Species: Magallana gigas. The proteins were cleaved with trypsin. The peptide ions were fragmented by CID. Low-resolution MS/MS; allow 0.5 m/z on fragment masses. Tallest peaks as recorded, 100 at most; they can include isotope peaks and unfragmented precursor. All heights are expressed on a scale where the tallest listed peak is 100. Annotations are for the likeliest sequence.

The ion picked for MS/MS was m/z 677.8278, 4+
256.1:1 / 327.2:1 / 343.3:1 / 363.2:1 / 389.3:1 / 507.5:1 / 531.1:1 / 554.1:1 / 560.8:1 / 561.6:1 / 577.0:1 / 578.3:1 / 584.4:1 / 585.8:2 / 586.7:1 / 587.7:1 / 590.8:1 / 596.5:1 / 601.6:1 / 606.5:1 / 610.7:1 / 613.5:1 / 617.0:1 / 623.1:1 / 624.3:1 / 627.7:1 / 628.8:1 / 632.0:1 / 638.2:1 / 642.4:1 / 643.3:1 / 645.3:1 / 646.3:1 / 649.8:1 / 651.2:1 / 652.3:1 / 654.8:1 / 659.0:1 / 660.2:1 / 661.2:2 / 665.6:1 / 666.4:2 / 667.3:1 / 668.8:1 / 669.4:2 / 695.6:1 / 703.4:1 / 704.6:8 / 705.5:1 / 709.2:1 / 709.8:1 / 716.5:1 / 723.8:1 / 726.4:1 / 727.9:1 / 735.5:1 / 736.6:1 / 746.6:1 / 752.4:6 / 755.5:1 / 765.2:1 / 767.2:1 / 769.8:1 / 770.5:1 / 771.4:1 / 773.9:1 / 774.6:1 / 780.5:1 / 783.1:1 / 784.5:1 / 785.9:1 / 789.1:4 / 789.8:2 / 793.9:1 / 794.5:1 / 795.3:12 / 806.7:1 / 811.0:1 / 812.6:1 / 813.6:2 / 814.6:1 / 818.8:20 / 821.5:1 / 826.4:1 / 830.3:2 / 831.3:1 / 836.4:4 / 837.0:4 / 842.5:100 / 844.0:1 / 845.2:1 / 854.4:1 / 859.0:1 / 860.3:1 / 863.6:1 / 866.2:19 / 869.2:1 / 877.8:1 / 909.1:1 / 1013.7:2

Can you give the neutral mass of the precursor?
(m/z − 1.00728) × 4 = 2707.282 Da.

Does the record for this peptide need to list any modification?
No, none to report.

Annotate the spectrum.
y11 2+ at 661.2, y12 2+ at 704.6, y19 3+ at 752.4, y14 2+ at 813.6, y21 3+ at 818.8, y22 3+ at 842.5, y23 3+ at 866.2

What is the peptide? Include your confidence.
LAAAQEEIEKSMSTLNEKENEMGR (confidence 0.99)

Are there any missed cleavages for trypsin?
Cleavage was missed after K10 and K18, for a total of 2.

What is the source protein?
Radixin (CGI_10017309, K1PUJ1), residues 431 to 454; number of other genes with the same peptide: 6.

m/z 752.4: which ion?
That's y19 3+ at m/z 752.4, in other words the last 19 residues (EEIEKSMSTLNEKENEMGR), charge 3+.

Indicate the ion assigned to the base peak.
The peak at m/z 842.5 is y22 3+: the last 22 residues (AAQEEIEKSMSTLNEKENEMGR), charge 3+.